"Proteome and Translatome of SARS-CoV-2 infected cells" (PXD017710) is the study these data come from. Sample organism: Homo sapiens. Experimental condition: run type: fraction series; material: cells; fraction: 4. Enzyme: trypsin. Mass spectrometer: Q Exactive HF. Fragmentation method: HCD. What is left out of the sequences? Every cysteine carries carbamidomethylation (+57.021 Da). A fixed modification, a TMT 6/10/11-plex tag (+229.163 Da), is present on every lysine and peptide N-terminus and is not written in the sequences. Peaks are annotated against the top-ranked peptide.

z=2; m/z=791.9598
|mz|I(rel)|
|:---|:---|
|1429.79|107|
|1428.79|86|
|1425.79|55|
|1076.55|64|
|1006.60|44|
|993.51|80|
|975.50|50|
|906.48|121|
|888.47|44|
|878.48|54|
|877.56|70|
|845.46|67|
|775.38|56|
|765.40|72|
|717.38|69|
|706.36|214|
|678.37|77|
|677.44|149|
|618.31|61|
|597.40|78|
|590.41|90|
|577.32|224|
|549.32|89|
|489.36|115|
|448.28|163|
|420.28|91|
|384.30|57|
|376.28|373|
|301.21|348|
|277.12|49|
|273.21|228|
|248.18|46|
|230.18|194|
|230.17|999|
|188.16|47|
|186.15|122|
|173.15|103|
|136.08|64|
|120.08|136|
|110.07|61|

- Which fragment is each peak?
  376.28 is y1 +K, 489.36 is y2 +L, 590.41 is y3 +T, 677.44 is y4 +S, 877.56 is y6 +SL, 1006.60 is y7 +E, 301.21 is b1 +A, 448.28 is b2 +F, 577.32 is b3 +E, 706.36 is b4 +E, 906.48 is b6 +SL, 993.51 is b7 +S, 775.38 is b5-H2O, 888.47 is b6-H2O, 975.50 is b7-H2O, 1076.55 is b8-H2O, 273.21 is a1, 420.28 is a2, 549.32 is a3, 678.37 is a4, 878.48 is a6, 277.12 is int FE, 120.08 is imm(F), 230.17 is tag ion

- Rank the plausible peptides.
  AFEESLSTLK [0.99]